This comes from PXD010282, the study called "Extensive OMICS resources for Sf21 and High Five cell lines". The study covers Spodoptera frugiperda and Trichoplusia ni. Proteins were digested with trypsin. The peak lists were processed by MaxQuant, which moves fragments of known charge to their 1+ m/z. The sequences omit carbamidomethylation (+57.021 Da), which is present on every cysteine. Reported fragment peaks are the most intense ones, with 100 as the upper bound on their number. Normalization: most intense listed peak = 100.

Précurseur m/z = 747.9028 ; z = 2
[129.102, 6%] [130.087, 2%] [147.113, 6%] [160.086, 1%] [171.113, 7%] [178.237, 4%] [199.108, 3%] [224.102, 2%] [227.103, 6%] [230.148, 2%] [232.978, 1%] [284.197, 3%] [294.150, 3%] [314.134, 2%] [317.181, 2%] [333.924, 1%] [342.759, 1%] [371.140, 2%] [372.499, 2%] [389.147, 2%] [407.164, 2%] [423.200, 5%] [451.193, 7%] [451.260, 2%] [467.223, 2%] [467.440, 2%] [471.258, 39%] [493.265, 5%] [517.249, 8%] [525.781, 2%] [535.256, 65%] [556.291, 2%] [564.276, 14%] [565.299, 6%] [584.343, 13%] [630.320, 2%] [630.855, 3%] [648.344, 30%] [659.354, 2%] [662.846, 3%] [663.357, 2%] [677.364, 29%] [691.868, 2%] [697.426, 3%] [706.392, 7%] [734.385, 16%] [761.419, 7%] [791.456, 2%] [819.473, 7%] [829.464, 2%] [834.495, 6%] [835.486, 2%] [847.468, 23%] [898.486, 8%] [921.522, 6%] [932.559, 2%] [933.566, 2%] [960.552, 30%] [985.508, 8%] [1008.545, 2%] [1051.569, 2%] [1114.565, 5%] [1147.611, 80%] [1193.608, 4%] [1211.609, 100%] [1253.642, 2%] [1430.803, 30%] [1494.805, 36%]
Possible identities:
1. LGLPESHILPGSM(ox)K: 0.99
Elemental formula: C66H111N17O20S | Monoisotopic mass: 1493.7912 Da | Precursor error: -0.1 ppm | Matched intensity: 88% | Bonds covered: 10 of 13 | Precursor neutral mass: 1493.791 Da | Stretches of unproven order: L1-G2, P10-S12
Fragment matches:
y_11 1211.609
y_11-CH4SO 1147.611
y_5 535.256
y_5-CH4SO 471.258
p 1494.805
y_6 648.344
b_9 960.552
PESHIL internal 677.364
b_8 847.468
b_7 734.385
PESHI internal 564.276
y_6-CH4SO 584.343
y_9 985.508
y_5-H2O 517.249
y_8 898.486
PESH internal 451.193
b_2 171.113
a_7 706.392
a_8 819.473
y_7 761.419
PE internal 227.103
y_1-H2O 129.102
y_1 147.113
y_9-CH4SO 921.522
y_9++ 493.265
y_10 1114.565
y_11-H2O 1193.608
y_2 294.150
y_7-CH4SO 697.426
y_12-CH4SO++ 630.855
b_3 284.197
PE-CO internal 199.108
y_12++ 662.846
PES internal 314.134
b_8-H2O 829.464
a_9 iso1 933.566
y_6-H2O 630.320
y_3-CH4SO 317.181
PGSM(ox) internal 389.147
y_2-CH4SO 230.148
a_9 932.559
ESHI internal 467.223
y_1-NH3 130.087